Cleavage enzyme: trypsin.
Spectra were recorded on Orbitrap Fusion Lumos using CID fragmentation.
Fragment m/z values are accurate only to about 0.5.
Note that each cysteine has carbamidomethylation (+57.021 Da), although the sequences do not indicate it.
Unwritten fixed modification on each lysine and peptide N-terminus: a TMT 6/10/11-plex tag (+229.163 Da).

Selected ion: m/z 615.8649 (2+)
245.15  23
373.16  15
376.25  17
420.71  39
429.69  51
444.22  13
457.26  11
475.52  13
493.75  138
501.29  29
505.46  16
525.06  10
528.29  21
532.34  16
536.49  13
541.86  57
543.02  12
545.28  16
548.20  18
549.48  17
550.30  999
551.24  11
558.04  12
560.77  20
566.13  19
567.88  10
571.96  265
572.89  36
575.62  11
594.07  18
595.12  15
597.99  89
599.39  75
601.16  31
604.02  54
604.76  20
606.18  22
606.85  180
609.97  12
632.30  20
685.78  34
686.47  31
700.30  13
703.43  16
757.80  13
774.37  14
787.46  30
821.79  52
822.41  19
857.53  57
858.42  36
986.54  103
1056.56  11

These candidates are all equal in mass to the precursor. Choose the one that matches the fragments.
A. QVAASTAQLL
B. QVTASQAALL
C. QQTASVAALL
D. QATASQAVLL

(A)
Per candidate, the matched b and y ions number 14 for A, 5 for B, 3 for C and 5 for D.

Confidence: 99%
Ions assigned:
  245.15 y2
  599.39 b4
  686.47 b5
  787.46 b6
  986.54 b8
  606.85 precursor-H2O++